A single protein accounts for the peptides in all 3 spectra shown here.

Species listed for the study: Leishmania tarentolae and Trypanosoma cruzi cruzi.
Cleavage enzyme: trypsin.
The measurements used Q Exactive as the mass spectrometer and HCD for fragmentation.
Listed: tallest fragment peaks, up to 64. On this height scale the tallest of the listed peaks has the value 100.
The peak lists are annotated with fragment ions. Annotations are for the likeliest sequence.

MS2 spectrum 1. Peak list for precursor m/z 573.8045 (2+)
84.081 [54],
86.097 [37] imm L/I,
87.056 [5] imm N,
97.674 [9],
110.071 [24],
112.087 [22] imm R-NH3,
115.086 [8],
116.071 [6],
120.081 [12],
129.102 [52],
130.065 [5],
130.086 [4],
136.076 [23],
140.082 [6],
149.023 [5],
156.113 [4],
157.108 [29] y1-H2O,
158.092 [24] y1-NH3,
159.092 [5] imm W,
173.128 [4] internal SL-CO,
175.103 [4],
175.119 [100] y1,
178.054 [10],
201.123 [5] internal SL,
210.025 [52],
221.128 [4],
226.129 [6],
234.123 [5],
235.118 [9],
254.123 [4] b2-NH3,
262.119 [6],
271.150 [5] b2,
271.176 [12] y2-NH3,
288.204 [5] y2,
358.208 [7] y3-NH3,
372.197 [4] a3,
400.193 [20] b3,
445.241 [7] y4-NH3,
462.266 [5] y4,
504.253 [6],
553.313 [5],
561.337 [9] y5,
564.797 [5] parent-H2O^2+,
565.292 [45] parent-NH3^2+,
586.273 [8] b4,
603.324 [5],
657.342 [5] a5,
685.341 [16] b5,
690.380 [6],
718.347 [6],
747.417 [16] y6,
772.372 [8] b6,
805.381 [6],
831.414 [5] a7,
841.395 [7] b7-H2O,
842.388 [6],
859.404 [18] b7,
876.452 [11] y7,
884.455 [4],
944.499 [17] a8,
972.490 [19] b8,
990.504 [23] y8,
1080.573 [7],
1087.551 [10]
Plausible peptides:
- RNEWVSSLR | confident

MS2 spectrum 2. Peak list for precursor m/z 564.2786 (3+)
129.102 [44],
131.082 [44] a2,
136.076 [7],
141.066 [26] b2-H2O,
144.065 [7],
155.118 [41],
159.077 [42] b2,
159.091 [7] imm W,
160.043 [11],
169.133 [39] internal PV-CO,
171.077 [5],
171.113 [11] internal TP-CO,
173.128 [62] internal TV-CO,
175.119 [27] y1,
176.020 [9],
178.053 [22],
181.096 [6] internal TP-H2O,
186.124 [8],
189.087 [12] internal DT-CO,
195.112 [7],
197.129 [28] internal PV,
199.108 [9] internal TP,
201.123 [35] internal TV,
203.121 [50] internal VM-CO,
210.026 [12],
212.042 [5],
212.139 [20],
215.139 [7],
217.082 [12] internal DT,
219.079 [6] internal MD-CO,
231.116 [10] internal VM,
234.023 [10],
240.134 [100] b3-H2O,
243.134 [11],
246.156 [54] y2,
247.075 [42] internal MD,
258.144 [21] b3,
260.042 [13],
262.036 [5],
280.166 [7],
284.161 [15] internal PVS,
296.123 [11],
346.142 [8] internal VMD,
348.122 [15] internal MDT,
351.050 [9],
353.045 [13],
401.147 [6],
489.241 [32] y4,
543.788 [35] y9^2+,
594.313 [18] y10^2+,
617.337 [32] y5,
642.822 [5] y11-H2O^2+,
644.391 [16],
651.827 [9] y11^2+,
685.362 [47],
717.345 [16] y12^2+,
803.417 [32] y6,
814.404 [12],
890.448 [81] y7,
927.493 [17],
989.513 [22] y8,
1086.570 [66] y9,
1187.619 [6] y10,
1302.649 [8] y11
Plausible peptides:
- GTVMDTPVSWKNEAR | confident

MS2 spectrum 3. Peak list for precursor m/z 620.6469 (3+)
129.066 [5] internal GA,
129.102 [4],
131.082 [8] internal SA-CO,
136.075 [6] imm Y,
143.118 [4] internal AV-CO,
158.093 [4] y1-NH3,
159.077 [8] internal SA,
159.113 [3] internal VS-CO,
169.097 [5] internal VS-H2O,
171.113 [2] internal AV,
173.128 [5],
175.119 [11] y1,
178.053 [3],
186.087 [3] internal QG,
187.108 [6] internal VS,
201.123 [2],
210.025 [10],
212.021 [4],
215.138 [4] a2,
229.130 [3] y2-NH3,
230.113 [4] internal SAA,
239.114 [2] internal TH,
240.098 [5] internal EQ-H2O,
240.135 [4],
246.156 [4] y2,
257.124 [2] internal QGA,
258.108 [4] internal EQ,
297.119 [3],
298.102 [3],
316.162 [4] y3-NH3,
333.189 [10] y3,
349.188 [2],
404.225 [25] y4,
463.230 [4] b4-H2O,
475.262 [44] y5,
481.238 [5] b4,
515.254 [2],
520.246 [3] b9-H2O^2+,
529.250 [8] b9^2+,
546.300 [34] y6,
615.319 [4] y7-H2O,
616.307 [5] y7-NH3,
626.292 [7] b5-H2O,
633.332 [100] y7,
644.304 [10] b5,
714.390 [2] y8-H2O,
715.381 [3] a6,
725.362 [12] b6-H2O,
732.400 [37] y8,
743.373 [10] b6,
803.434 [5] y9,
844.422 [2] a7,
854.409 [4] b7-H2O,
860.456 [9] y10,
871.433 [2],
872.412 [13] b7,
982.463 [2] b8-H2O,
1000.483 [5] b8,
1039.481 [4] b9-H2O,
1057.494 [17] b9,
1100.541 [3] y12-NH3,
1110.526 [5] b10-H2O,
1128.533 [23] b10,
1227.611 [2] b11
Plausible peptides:
- ELTHYVEQGAVSAAASAR | confident

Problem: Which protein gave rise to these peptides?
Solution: Uncharacterized protein (LtaPh_3437000, A0A640KTJ0, Leishmania tarentolae).

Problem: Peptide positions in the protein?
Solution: RNEWVSSLR (15-23), ELTHYVEQGAVSAAASAR (153-170), GTVMDTPVSWKNEAR (173-187).

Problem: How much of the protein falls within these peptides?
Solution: 14% of the protein: 42 of 296 residues.